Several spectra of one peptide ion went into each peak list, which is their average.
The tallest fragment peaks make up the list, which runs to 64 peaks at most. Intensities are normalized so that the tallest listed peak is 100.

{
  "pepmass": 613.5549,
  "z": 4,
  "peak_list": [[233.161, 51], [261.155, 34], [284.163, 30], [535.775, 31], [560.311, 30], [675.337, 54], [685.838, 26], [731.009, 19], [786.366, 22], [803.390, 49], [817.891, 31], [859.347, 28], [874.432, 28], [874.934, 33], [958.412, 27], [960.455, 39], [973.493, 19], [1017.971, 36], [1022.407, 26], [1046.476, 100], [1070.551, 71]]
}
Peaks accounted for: a2 (233.161); b2 (261.155); y2 (284.163); y9^2 (535.775); y4 (560.311); y5 (675.337); y11^2 (685.838); y19^3 (731.009); y6-NH3 (786.366); y6 (803.390); y13^2 (817.891); y14^2 (874.432); y14^2+i (874.934); y16^2 (960.455); y8 (973.493); y17^2 (1017.971); y18^2 (1046.476); y9 (1070.551)
Shortlist:
  FIVGDGDLTYHYPGIQDYIHK	99%
Mods: none
Formula: C115H163N27O33
Calculated mass: 2450.1907 Da
Bonds covered: 13 of 20
Order not shown by the fragments: F1-I2, G6-D7, T9-Y10, H11-Y12, G14-I15, Y18-I19, H20-K21

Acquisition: The sample was prepared from Zea mays. Fragmentation = CID.